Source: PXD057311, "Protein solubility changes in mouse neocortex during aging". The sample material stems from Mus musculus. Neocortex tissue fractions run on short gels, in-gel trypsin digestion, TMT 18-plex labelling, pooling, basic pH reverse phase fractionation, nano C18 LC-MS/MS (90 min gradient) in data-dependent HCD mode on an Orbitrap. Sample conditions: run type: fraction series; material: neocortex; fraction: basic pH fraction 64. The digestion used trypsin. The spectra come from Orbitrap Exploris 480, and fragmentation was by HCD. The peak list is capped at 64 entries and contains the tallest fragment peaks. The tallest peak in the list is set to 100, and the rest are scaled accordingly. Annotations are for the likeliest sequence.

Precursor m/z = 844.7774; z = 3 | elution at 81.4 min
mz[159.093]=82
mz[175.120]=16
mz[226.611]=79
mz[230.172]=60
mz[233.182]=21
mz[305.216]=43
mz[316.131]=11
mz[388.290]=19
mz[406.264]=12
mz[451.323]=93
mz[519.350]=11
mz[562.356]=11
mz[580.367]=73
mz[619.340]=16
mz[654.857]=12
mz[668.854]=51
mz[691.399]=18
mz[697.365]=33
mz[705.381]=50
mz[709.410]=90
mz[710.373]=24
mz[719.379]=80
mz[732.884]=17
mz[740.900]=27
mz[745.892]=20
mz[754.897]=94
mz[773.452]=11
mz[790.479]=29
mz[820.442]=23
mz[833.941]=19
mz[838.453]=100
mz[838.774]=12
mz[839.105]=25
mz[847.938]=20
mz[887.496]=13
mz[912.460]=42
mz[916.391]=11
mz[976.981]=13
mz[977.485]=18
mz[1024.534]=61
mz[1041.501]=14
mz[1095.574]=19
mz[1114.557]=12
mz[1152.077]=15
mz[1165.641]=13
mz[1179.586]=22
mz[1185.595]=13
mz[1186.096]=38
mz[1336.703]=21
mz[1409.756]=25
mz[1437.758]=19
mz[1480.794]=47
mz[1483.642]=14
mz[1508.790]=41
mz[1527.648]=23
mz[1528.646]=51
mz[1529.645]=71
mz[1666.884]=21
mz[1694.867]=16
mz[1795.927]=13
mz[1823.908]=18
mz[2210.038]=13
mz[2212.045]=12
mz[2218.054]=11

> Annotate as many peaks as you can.
451.323 (y(1) +K[TMTpro]); 580.367 (y(2) +E); 709.410 (y(3) +E); 838.453 (y(4) +E); 1024.534 (y(5) +W); 1095.574 (y(6) +A); 406.264 (b(1) +[TMTpro]-T); 519.350 (b(2) +I); 790.479 (b(4) +RD); 1165.641 (b(8)); 1336.703 (b(10) +GN); 668.854 (b(10)²⁺); 1437.758 (b(11) +T); 719.379 (b(11)²⁺); 1508.790 (b(12) +A); 754.897 (b(12)²⁺); 1694.867 (b(13) +W); 847.938 (b(13)²⁺); 1823.908 (b(14) +E); 912.460 (b(14)²⁺); 976.981 (b(15)²⁺ +E); 1041.501 (b(16)²⁺ +E); 562.356 (y(2)-H2O); 691.399 (y(3)-H2O); 820.442 (y(4)-H2O); 1179.586 (y(7)-NH3); 773.452 (b(4)-NH3); 887.496 (b(5)-NH3); 710.373 (b(11)-H2O²⁺); 745.892 (b(12)-H2O²⁺); 1409.756 (a(11)); 1480.794 (a(12)); 1666.884 (a(13)); 1795.927 (a(14)); 838.774 (precursor-H2O³⁺); 839.105 (precursor-NH3³⁺); 316.131 (int. WE); 159.093 (immonium W); 305.216 (whole tag); 977.485 (b(15)²⁺ iso1)

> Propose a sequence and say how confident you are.
#1 [TMTpro]-TIRDNFGGGNTAWEEEK[TMTpro] - 99%

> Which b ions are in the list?
b1, b2, b4, b8, b10, b11, b12, b13, b14, b15 and b16.

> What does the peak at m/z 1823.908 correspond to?
The signal at m/z 1823.908 corresponds to b(14), namely the first 14 residues (TIRDNFGGGNTAWE), charge 1+.

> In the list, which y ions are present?
y1, y2, y3, y4, y5 and y6.

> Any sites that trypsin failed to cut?
1; cleavage was missed after R3.